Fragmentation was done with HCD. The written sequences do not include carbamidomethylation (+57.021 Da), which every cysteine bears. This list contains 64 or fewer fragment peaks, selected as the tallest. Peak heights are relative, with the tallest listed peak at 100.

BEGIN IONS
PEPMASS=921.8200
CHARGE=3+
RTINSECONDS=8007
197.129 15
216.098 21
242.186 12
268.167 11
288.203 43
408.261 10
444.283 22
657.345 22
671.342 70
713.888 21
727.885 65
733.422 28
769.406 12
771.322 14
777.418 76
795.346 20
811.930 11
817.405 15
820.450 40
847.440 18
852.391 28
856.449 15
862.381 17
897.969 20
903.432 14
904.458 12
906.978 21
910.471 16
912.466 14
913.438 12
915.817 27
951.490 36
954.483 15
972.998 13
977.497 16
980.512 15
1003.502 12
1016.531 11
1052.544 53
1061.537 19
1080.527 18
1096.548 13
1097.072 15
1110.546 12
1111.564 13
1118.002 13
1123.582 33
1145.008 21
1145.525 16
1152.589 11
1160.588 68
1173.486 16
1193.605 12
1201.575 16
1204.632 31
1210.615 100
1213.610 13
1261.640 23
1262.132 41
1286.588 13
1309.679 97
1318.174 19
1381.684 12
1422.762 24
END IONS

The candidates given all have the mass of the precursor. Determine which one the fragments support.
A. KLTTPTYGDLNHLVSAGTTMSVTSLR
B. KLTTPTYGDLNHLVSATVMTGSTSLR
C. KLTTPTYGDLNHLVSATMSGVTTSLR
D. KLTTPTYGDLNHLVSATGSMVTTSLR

Selected: C, KLTTPTYGDLNHLVSATMSGVTTSLR.

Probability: 99%
Identified fragments:
288.203 y2 +LR
733.422 y7
820.450 y8 +S
951.490 y9 +M
1052.544 y10 +T
1123.582 y11 +A
1210.615 y12 +S
1309.679 y13 +V
1422.762 y14 +L
1061.537 y20^2+
1160.588 y22^2+ +PT
1261.640 y24^2+ +TT
1318.174 y25^2+ +L
242.186 b2 +KL
444.283 b4 +TT
977.497 b9
1204.632 b11 +LN
671.342 b12^2+ +H
727.885 b13^2+ +L
777.418 b14^2+ +V
856.449 b16^2+ +SA
906.978 b17^2+ +T
811.930 b15-18^2+
847.440 b16-18^2+
897.969 b17-18^2+
915.817 precursor-18^3+
1262.132 y24^2+ M+1